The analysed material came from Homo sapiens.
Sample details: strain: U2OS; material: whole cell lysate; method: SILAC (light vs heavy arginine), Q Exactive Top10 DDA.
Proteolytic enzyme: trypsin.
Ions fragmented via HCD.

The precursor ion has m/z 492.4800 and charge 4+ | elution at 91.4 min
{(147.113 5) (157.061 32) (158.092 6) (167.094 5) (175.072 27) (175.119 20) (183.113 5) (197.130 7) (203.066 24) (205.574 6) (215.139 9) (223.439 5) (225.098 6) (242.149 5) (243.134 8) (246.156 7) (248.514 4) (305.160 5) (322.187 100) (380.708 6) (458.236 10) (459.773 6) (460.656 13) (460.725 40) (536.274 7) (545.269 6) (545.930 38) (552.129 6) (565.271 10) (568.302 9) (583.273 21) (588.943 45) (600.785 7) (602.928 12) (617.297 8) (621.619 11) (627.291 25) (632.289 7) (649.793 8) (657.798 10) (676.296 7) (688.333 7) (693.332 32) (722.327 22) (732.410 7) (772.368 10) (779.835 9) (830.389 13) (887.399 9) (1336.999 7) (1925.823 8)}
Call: SDEFRPQNYHQQDFR
Estimated confidence: 0.90
Next best: none
Mods: none
Precursor error: +9.7 ppm
Cleavages seen: 8 of 14
Residues the ladder does not order: F4-Y9, Q12-D13
Marked peaks:
{(147.113 5)[none] (157.061 32)[none] (158.092 6)[y1-NH3] (167.094 5)[none] (175.072 27)[a2] (175.119 20)[y1] (183.113 5)[none] (197.130 7)[none] (203.066 24)[b2] (205.574 6)[none] (215.139 9)[none] (223.439 5)[none] (225.098 6)[none] (242.149 5)[none] (243.134 8)[none] (246.156 7)[none] (248.514 4)[none] (305.160 5)[y2-NH3] (322.187 100)[y2] (380.708 6)[none] (458.236 10)[none] (459.773 6)[none] (460.656 13)[none] (460.725 40)[none] (536.274 7)[none] (545.269 6)[none] (545.930 38)[y12³⁺] (552.129 6)[none] (565.271 10)[y4] (568.302 9)[none] (583.273 21)[none] (588.943 45)[y13³⁺] (600.785 7)[none] (602.928 12)[none] (617.297 8)[none] (621.619 11)[none] (627.291 25)[y14³⁺] (632.289 7)[none] (649.793 8)[none] (657.798 10)[y10-H2O²⁺] (676.296 7)[none] (688.333 7)[none] (693.332 32)[y5] (722.327 22)[none] (732.410 7)[none] (772.368 10)[none] (779.835 9)[none] (830.389 13)[y6] (887.399 9)[none] (1336.999 7)[none] (1925.823 8)[none]}